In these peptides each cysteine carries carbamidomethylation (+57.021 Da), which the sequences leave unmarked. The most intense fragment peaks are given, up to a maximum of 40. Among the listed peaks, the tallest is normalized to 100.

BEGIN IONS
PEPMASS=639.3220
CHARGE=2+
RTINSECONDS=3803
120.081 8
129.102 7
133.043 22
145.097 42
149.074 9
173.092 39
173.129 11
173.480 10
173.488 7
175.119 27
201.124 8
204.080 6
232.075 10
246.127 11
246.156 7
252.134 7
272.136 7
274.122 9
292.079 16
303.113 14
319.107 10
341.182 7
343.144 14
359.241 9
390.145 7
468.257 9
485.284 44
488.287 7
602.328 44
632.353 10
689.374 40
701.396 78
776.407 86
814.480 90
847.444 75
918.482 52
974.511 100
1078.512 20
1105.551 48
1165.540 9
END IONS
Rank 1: TAMCLVNELAR
Estimated probability: 0.99
PTMs: only the fixed ones; Monoisotopic mass: 1276.6268 Da; Precursor mass error: +2.1 ppm; From protein: Double-stranded RNA-binding protein Staufen homolog 2 (STAU2, Q9NUL3); Position in protein: 8-18; Order not shown by the fragments: T1-A2
Fragment matches: 133.043 [C(cam) immonium], 145.097 [a2], 173.092 [b2], 175.119 [y1], 246.127 [int. CL-28], 246.156 [y2], 274.122 [int. CL], 292.079 [int. MC], 359.241 [y3], 488.287 [y4], 602.328 [y5], 701.396 [y6], 814.480 [y7], 974.511 [y8], 1105.551 [y9]

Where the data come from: The biological material was derived from Homo sapiens. Enzyme: trypsin. Instrument | Orbitrap Fusion.